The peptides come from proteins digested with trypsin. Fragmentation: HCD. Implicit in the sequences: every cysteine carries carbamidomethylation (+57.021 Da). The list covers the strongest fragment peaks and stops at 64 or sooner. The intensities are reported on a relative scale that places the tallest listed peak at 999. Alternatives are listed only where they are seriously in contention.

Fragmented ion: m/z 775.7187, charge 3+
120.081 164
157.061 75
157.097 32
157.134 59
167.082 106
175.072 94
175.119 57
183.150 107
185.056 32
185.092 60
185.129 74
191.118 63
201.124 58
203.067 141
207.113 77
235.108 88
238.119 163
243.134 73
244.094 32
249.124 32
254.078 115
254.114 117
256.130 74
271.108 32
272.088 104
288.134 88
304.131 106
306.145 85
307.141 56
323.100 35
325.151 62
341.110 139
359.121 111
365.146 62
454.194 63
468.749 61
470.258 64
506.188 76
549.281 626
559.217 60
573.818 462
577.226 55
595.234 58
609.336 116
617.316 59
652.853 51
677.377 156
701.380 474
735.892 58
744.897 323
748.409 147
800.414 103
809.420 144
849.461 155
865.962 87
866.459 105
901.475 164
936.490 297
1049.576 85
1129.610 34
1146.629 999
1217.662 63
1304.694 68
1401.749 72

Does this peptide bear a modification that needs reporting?
Modifications to report: none.

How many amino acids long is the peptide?
The peptide is 22 residues long.

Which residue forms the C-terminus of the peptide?
Arginine, written R.

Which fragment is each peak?
120.081: imm. F, 157.097: internal SP-CO, 157.134: internal AL-CO, 167.082: internal SP-H2O, 175.072: a2, 175.119: y1, 185.056: b2-H2O, 185.092: internal SP, 185.129: internal AL, 201.124: internal IS, 203.067: b2, 207.113: internal SF-CO, 235.108: internal SF, 238.119: internal PSA-H2O, 243.134: internal LE, 256.130: internal PSA, 272.088: b3-H2O, 288.134: internal SFA-H2O, 306.145: internal SFA, 359.121: b4-H2O, 468.749: y8++, 506.188: b5-H2O, 549.281: y4, 573.818: y10++, 577.226: b6-H2O, 595.234: b6, 609.336: y11++, 652.853: y12++, 677.377: y5, 701.380: y13++, 735.892: y14-H2O++, 744.897: y14++, 748.409: y6, 800.414: y15-H2O++, 809.420: y15++, 849.461: y7, 865.962: y16++, 866.459: y16++ isotope, 901.475: y17++, 936.490: y8, 1049.576: y9, 1129.610: y10-NH3, 1146.629: y10, 1217.662: y11, 1304.694: y12, 1401.749: y13

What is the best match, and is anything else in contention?
* DSSSFALESPSAPISTAKPNYR [99%]

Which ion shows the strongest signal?
m/z 1146.629 is identified as y10, representing the last 10 residues (PISTAKPNYR), charge 1+.